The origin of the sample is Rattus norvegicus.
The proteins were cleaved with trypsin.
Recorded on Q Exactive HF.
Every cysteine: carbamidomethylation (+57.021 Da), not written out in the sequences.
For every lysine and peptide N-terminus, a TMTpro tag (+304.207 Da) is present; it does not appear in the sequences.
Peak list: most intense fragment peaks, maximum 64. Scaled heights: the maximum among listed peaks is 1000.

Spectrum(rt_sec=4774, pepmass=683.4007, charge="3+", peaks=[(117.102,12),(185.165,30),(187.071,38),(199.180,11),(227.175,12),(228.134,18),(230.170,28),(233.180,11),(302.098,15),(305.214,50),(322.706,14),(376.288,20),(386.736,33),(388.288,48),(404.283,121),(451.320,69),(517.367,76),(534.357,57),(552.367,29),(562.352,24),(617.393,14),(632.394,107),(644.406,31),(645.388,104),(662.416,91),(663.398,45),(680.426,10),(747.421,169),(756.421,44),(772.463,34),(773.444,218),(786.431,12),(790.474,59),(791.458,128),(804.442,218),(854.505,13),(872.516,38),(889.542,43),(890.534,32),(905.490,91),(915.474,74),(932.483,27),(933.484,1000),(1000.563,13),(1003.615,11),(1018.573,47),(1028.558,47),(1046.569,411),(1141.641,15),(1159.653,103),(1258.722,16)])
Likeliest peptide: no reliable match